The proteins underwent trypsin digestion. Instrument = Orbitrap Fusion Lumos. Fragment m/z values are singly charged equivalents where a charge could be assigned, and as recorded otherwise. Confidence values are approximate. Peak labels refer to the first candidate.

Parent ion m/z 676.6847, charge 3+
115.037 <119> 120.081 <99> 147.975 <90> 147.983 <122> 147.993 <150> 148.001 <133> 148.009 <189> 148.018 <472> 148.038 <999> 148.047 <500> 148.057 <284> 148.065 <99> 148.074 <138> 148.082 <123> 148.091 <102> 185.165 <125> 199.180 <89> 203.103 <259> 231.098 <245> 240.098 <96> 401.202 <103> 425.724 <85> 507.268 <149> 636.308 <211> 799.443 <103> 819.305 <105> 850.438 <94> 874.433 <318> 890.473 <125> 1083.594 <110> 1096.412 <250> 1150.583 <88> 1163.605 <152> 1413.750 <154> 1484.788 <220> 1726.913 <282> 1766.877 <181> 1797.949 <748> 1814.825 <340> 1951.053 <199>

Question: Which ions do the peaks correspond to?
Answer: y4 = 507.268, y5 = 636.308, y7 = 850.438, y7^2+ = 425.724, y10 = 1163.605, y12 = 1413.750, y13 = 1484.788, y14^2+ = 799.443, y15 = 1726.913, y16 = 1797.949, b2 = 231.098, y16-18^2+ = 890.473, a2 = 203.103, internal TLEG = 401.202

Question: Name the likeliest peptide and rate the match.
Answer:
* TEAEIAHIALETLEGHQR[Label:13C(6)15N(4)]: 0.99

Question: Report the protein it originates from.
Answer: Flotillin-1 (FLOT1, O75955), residues 92 to 109.